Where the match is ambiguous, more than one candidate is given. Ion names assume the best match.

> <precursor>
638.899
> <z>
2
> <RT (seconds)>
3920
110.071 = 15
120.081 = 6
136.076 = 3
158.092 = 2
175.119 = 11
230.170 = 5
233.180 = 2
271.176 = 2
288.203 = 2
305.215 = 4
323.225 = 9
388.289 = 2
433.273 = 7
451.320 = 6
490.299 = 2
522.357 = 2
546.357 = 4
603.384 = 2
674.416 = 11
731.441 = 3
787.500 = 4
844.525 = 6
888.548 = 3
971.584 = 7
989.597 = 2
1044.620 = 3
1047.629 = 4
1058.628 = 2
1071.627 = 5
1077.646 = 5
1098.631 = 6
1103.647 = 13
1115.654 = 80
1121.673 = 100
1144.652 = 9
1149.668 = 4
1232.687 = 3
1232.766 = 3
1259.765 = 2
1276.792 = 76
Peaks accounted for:
- 175.119: y1
- 288.203: y2
- 490.299: y4
- 603.384: y5
- 731.441: y6
- 844.525: y7
- 433.273: b1
- 546.357: b2
- 674.416: b3
- 787.500: b4
- 888.548: b5
- 989.597: b6
- 158.092: y1-NH3
- 271.176: y2-NH3
- 971.584: b6-H2O
- 1276.792: precursor
- 305.215: cleaved tag
Proposed sequence: (tmtpro)-QLQLTTIR (prob. 0.99)
PTMs: a TMTpro tag on the N-terminus
Elemental formula: C50[13C]7H102N14[15N]2O16
Share of listed intensity explained: 34%
Bond coverage: 7 of 7
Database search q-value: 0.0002
Protein match: GPI inositol-deacylase (Pgap1, Q765A7)
Taxon: Rattus norvegicus
Observed mass: 1275.783 Da

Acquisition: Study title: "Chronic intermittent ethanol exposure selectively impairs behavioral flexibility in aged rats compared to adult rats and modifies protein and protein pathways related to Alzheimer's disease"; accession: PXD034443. Species sampled: Rattus norvegicus. Sample conditions: material: hippocampus; time: young adult (8 weeks old at start); tmt mix: ethanol gavage and water gavage rats; fraction: 9. Digestion: trypsin. The spectra were recorded on Q Exactive HF.